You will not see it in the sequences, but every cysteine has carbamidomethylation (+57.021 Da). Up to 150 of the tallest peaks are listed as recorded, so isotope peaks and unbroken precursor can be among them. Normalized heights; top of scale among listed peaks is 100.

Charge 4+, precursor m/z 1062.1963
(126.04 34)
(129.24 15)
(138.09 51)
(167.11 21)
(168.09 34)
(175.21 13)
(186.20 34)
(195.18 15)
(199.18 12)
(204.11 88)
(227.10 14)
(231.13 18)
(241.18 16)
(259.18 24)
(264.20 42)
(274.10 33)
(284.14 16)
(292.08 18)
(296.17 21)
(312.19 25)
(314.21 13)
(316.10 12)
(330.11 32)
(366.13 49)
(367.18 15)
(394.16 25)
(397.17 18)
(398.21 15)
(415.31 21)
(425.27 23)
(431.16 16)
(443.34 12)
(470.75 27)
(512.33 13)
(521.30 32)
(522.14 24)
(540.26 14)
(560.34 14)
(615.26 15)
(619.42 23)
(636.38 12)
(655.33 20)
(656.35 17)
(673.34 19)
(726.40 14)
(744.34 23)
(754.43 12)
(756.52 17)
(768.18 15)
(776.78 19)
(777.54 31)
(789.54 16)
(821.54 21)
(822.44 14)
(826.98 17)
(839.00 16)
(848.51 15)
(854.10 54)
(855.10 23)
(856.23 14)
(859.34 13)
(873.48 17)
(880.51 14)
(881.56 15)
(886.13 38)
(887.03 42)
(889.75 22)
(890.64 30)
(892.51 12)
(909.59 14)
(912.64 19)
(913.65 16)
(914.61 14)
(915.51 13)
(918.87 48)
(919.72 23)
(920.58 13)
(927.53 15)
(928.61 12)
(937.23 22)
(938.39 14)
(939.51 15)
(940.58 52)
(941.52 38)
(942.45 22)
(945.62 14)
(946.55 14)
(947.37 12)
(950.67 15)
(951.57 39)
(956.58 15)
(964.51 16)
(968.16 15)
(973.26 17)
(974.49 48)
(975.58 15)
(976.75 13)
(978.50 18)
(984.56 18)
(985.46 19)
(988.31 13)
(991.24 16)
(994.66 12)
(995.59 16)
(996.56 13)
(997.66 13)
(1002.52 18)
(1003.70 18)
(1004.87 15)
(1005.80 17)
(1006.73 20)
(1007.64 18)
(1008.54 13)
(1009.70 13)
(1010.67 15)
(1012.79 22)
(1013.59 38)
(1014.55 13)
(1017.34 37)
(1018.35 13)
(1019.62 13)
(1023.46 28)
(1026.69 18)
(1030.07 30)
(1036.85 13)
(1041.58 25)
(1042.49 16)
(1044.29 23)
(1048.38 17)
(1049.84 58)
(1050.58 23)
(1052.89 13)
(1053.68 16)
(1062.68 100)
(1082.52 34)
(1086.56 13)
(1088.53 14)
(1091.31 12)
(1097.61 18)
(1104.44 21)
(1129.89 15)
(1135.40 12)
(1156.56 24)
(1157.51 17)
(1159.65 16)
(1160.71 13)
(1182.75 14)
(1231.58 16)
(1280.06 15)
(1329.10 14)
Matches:
1. EEALDDAEEPES[Phospho]PPPPPRS[Phospho]PS[Phospho]PEPTVVDTPSHASQSAR | 75%
2. EEALDDAEEPES[Phospho]PPPPPRSPS[Phospho]PEPT[Phospho]VVDTPSHASQSAR | 15%
3. EEALDDAEEPES[Phospho]PPPPPRS[Phospho]PSPEPT[Phospho]VVDTPSHASQSAR | 5%
The peaks do not settle the modification site.
From protein: Arginine-glutamic acid dipeptide repeats protein (RERE, Q9P2R6)
Species: Homo sapiens
Measured neutral mass: 4244.756 Da
Peak labels, assuming the first: 175.21 is y1 | 231.13 is a2 or y4(2+) | 259.18 is b2 | 330.11 is b3 | 470.75 is y9(2+) | 521.30 is y10(2+) | 540.26 is b5-18 | 619.42 is y6 | 673.34 is b6 | 744.34 is b7 | 756.52 is y7 | 854.10 is y23(3+) or y24-98(3+) | 873.48 is b8 | 918.87 is y25(3+) | 940.58 is y9 | 941.52 is y9 isotope | 1002.52 is b9 | 1041.58 is y10 | 1042.49 is y10 isotope | 1049.84 is y28(3+) or y29-98(3+) | 1053.68 is b19-98(2+) | 1082.52 is y29(3+) | 1156.56 is y11 | 1157.51 is y11 isotope

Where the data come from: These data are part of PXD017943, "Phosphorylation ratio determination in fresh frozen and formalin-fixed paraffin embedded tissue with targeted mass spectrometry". The specimen is from Homo sapiens. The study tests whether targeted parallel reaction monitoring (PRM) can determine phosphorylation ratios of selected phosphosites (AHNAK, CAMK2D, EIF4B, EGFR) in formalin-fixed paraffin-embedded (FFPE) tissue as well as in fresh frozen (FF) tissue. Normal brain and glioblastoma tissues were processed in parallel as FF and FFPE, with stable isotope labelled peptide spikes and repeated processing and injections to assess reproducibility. Conditions of this sample: material: fresh frozen brain tissue; clinical group: normal brain. Mass spectrometer used: Orbitrap Fusion Lumos. The fragment scans are low resolution (about ±0.5 m/z).